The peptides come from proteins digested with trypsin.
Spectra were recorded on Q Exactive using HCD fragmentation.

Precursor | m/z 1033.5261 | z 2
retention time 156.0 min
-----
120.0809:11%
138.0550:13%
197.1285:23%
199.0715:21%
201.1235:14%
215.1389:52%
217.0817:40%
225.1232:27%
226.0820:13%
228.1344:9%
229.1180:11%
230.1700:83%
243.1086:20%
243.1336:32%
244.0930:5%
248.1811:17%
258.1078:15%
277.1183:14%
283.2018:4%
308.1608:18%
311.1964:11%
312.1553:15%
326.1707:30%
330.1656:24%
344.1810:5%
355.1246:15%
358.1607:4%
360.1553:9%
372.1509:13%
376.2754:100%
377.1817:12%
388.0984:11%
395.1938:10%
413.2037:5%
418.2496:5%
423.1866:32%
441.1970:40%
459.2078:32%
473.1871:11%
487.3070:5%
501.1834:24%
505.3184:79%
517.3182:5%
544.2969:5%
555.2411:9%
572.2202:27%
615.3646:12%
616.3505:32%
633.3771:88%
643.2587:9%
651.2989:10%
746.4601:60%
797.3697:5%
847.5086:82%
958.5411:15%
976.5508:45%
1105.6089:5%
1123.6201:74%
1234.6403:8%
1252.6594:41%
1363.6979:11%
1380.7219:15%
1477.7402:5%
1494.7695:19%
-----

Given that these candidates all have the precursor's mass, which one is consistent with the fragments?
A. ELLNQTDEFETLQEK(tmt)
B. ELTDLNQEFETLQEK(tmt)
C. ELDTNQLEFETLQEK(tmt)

It's B: ELTDLNQEFETLQEK(tmt). Per candidate, the matched b and y ions number 9 for A, 13 for B and 11 for C.

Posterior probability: 0.99
Ion assignments: 376.2754 = y(1) +K(tmt), 505.3184 = y(2) +E, 633.3771 = y(3) +Q, 746.4601 = y(4) +L, 847.5086 = y(5) +T, 976.5508 = y(6) +E, 1123.6201 = y(7) +F, 1252.6594 = y(8) +E, 1380.7219 = y(9) +Q, 1494.7695 = y(10) +N, 243.1336 = b(2) +EL, 344.1810 = b(3) +T, 459.2078 = b(4) +D, 487.3070 = y(2)-H2O, 615.3646 = y(3)-H2O, 616.3505 = y(3)-NH3, 958.5411 = y(6)-H2O, 1105.6089 = y(7)-H2O, 1234.6403 = y(8)-H2O, 1363.6979 = y(9)-NH3, 1477.7402 = y(10)-NH3, 225.1232 = b(2)-H2O, 326.1707 = b(3)-H2O, 441.1970 = b(4)-H2O, 797.3697 = b(7)-NH3, 215.1389 = a(2), 199.0715 = TD-H2O internal, 201.1235 = DL-CO internal, 217.0817 = TD internal, 228.1344 = LN internal, 229.1180 = DL internal, 243.1086 = NQ internal, 258.1078 = QE internal, 277.1183 = EF internal, 312.1553 = LTD-H2O internal, 330.1656 = LTD internal, 372.1509 = NQE internal, 120.0809 = immonium F, 230.1700 = cleaved tag